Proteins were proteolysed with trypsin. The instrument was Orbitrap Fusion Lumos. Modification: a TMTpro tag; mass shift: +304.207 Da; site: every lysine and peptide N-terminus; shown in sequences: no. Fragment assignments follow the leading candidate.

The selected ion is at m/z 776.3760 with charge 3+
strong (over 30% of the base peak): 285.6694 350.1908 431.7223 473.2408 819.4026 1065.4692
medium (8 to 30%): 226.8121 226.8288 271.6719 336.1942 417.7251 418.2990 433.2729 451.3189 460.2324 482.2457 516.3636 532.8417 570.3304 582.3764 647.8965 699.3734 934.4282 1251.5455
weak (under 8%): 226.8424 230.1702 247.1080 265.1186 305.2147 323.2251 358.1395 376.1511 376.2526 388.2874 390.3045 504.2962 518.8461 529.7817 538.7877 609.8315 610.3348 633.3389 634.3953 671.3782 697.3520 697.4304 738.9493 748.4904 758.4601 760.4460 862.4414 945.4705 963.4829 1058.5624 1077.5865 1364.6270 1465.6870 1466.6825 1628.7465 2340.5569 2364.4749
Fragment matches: 504.2962 y4, 633.3389 y5 +E, 819.4026 y7 +GE, 934.4282 y8 +D, 1065.4692 y9 +M, 1251.5455 y10 +W, 1364.6270 y11 +L, 1465.6870 y12 +T, 1628.7465 y13 +Y, 376.2526 b1 +A, 433.2729 b2 +G, 570.3304 b3 +H, 285.6694 b3^2+, 699.3734 b4 +E, 350.1908 b4^2+, 862.4414 b5 +Y, 431.7223 b5^2+, 963.4829 b6 +T, 482.2457 b6^2+, 538.7877 b7^2+ +L, 697.3520 b9^2+ +WM, 945.4705 b6-H2O, 473.2408 b6-H2O^2+, 1058.5624 b7-H2O, 529.7817 b7-H2O^2+, 671.3782 a4, 247.1080 internal YT-H2O, 265.1186 internal YT, 305.2147 whole tag, 1466.6825 y12 M+1
Peptide candidates:
  AGHEYTLWMDGEEVMVR [99%]
Error: +0.6 ppm | Bonds covered: 12 of 16 | Measured neutral mass: 2326.106 Da